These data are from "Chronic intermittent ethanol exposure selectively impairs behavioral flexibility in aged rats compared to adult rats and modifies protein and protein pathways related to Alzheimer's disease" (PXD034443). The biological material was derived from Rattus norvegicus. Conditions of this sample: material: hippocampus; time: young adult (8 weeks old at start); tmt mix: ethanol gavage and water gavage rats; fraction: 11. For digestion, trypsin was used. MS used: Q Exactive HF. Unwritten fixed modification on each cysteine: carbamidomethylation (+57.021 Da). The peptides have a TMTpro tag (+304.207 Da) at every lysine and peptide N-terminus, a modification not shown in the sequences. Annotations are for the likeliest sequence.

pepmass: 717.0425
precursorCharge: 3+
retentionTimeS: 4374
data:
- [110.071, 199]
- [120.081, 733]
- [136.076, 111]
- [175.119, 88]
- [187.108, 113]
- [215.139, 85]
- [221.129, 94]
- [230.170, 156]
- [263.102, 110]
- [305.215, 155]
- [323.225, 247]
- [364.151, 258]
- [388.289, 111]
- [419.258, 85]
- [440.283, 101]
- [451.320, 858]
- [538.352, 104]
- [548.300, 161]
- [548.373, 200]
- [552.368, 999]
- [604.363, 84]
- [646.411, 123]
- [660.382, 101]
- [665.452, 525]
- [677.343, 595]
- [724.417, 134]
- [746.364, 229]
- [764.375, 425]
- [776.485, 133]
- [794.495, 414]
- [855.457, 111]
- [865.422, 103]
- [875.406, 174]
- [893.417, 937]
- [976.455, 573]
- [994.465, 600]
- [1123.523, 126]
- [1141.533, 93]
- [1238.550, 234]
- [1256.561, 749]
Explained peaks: y1 = 451.32, y2 = 552.37, y3 = 665.45, y4 = 794.50, b1 = 419.26, b2 = 548.30, b3 = 677.34, b4 = 764.38, b5 = 893.42, b6 = 994.47, b7 = 1141.53, b8 = 1256.56, y4-H2O = 776.49, b4-H2O = 746.36, b5-H2O = 875.41, b6-H2O = 976.46, b7-H2O = 1123.52, b8-H2O = 1238.55, a5 = 865.42, int. LT = 215.14, int. FD = 263.10, int. TFD = 364.15, imm(F) = 120.08, tag ion = 305.22
First choice: NEESETFDVELTK
Estimated confidence: 0.99
Mods: only the fixed ones | Elemental formula: C81[13C]14H151N17[15N]4O34 | Intensity explained: 82% | Neutral mass: 2148.106 Da | Residues whose order the peaks leave open: none